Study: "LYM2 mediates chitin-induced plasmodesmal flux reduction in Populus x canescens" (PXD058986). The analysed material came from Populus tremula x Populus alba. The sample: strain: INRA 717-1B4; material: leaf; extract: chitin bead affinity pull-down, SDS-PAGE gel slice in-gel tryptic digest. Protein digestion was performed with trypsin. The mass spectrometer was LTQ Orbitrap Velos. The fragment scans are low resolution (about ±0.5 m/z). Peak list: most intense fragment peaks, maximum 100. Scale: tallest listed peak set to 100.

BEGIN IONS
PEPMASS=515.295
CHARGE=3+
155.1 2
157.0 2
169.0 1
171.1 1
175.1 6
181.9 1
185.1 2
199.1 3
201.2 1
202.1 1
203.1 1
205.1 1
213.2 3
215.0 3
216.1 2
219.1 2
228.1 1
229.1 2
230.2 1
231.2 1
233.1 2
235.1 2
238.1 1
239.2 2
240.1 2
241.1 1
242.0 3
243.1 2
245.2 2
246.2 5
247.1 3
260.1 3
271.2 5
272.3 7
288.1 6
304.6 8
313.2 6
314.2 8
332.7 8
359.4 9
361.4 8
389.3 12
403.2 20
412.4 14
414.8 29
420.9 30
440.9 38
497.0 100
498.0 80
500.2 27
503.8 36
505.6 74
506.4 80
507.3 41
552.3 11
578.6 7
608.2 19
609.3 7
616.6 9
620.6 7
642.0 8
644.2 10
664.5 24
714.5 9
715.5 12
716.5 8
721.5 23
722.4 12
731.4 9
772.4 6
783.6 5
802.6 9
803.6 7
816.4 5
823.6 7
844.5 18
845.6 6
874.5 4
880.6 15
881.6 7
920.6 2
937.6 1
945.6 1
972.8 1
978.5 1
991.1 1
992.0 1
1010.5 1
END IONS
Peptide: (+57.02)-VRPVVSQGFGATIR (prob. 45%); alternatively SVRPVVGQGFGATIR (prob. 10%); alternatively something else (prob. 45%)
More than one peptide fits the precursor and some of the fragments.
Observed mass: 1542.863 Da
Annotation, assuming the first: 175.1 (y1), 271.2 (y2-NH3), 304.6 (b5^2), 313.2 (b2), 332.7 (y6^2), 361.4 (y7^2), 389.3 (y3), 403.2 (b7-H2O^2), 412.4 (b7^2), 440.9 (b8^2), 505.6 (b9-H2O^2), 578.6 (b11^2), 616.6 (y12^2), 664.5 (y6), 721.5 (y7), 722.4 (y7+i), 823.6 (b7), 880.6 (b8), 881.6 (b8+i)